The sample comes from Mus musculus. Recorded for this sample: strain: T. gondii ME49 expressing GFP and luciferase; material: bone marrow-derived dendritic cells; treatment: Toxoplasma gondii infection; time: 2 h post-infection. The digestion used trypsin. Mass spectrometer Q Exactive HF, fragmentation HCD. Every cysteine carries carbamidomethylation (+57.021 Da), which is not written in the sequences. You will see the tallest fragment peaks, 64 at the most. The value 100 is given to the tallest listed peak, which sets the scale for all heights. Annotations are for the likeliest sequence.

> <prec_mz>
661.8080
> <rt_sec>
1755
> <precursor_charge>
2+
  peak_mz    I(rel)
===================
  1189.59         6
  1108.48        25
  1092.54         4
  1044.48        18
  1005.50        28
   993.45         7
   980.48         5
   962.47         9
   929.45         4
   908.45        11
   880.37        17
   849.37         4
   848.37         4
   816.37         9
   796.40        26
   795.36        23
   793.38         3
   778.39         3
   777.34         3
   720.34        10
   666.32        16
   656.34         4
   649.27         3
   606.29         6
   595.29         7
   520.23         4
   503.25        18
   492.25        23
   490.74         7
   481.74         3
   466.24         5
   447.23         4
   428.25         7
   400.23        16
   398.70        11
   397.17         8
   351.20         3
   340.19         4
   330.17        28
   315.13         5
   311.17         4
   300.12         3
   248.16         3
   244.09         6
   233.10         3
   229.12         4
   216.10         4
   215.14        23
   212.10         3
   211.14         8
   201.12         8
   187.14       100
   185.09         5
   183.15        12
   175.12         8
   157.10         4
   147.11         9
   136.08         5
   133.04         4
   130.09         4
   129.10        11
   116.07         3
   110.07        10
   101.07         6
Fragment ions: y1 (147.11) | y2 (248.16) | y4 (492.25) | y5 (606.29) | y6 (720.34) | y7 (880.37) | y8 (993.45) | y9 (1108.48) | b2 (215.14) | b3 (330.17) | y1-18 (129.10) | y1-17 (130.09) | y4-64 (428.25) | y6-64 (656.34) | y7-64 (816.37) | y8-64 (929.45) | y9-64 (1044.48) | a2 (187.14) | imm. C(cam) (133.04)
ID: TIDLCNNPM(ox)TK
ID confidence: very high
Other possibilities: none in contention
Mods: oxidation on M9
Calculated mass: 1321.6006 Da
Intensity explained: 48%
Cleavages seen: 8 of 10
Organism: Mus musculus
Observed mass: 1321.601 Da
Order not fixed by the main ion series: T1-I2, P8-M9
Likely interfering peptide: KRDPPSDPSPLEAEYQR, charge 3, m/z 662.33; its peaks: y1 (175.12) | b3 (400.23) | y3 (466.24) | y4 (595.29) | y5 (666.32) | y6 (795.36) | b7 (796.40) | y7 (908.45) | b9 (980.48) | y8 (1005.50) | y9 (1092.54) | y10 (1189.59)